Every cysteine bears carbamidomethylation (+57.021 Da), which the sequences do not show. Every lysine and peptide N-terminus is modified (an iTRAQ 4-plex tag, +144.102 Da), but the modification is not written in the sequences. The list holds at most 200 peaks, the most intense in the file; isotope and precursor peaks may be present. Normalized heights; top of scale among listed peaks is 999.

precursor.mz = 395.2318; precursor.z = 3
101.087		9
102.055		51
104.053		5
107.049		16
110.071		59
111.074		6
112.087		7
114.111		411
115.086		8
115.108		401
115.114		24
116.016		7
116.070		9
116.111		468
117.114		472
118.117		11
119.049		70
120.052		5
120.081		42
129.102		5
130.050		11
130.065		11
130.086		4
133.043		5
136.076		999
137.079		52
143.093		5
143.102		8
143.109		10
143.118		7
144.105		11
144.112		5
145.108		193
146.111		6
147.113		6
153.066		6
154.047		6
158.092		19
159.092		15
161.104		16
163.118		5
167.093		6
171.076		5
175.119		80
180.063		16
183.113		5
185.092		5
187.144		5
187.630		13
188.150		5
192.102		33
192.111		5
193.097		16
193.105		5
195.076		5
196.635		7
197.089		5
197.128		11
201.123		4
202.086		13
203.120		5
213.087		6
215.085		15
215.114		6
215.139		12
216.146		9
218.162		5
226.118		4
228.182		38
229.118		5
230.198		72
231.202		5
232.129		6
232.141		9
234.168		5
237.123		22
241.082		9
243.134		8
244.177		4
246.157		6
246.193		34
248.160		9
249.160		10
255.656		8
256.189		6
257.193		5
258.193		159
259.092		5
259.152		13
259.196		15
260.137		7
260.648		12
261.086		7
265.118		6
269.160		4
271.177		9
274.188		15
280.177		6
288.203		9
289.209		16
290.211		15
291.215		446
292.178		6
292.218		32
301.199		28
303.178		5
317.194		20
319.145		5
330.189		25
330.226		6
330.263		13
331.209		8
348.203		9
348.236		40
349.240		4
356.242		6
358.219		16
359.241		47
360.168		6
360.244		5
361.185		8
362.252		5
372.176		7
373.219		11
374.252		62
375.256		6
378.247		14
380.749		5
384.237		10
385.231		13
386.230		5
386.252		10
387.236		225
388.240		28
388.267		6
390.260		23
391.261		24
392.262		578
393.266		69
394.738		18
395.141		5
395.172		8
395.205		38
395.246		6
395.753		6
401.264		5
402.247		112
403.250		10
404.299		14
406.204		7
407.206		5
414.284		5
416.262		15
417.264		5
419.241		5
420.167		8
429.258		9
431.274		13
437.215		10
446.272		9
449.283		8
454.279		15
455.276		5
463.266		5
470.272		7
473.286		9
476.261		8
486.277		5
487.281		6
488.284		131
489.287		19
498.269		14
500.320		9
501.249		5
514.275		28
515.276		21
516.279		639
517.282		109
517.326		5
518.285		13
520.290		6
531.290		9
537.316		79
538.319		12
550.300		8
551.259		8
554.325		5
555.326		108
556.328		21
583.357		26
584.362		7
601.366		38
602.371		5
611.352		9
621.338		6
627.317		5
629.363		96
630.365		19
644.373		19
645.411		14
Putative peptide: LEELYTK
Conf.: 98%
PTMs: only the fixed ones | Precursor mass error: -0.3 ppm | Matched intensity: 78% | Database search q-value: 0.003 | From protein: 26S proteasome non-ATPase regulatory subunit 13 (Psmd13, Q9WVJ2) | Protein positions: 25-31 | Species: Mus musculus | Residues whose order the peaks leave open: none
Assigned peaks:
ion	m/z
y1 +K	291.22
y2 +T	392.26
y2 2+	196.64
y3 +Y	555.33
b1 +L	258.19
b2 +E	387.24
b3 +E	516.28
b4 +L	629.36
y1-NH3	274.19
y2-H2O	374.25
y2-H2O 2+	187.63
y3-H2O	537.32
y3-H2O 2+	269.16
b3-H2O	498.27
b4-H2O	611.35
a1	230.20
a2	359.24
a3	488.28
a4	601.37
int EL-CO	215.14
int YT-CO	237.12
int EE-H2O	241.08
int EL	243.13
int EE	259.09
int YT	265.12
int EEL	372.18
immonium E	102.06
immonium Y	136.08
tag ion	145.11
tag reporter	114.11
tag reporter	115.11
tag reporter	115.11
tag reporter	116.11
tag reporter	117.11
tag reporter 13C	118.12
immonium Y 13C	137.08
tag ion 13C	146.11
a1 13C	231.20
b1 13C	259.20
y1 13C	292.22
a2 13C	360.24
y2-H2O 13C	375.26
b2 13C	388.24
y2 13C	393.27
a3 13C	489.29
b3 13C	517.28
b3 13C2	518.29
y3-H2O 13C	538.32
y3 13C	556.33
a4 13C	602.37
b4 13C	630.37

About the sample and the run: The analysed material came from Mus musculus. Proteins were cut into peptides with trypsin. The mass spectrometer used for acquisition was Q Exactive.